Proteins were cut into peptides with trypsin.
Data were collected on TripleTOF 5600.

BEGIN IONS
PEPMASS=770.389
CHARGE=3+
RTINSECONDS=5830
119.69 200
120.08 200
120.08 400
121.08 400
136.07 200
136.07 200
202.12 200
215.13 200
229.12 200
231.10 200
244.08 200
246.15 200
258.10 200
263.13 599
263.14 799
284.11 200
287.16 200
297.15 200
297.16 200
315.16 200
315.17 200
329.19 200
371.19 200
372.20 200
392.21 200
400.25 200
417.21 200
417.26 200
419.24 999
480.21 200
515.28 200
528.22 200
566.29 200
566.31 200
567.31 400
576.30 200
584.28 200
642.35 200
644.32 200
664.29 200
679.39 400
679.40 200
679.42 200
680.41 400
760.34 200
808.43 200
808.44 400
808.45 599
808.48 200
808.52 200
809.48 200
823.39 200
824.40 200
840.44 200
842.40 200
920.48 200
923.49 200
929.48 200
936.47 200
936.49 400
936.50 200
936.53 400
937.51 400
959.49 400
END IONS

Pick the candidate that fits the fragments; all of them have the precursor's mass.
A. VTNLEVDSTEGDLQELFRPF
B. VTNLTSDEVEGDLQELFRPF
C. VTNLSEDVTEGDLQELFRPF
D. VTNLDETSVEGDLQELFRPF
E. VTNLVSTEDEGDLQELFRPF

It's C: VTNLSEDVTEGDLQELFRPF. Looking at matched b and y ions, we get 8 for A, 8 for B, 10 for C, 8 for D and 8 for E.

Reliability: 99%
Peaks accounted for: imm. F 120.08, y2+ 263.14, b3+ 315.17, y3+ 419.24, b5+ 515.28, y4+ 566.31, b6+ 644.32, y5+ 679.39, y6+ 808.44, y14-H2O++ 824.40, y7+ 936.50, b9+ 959.49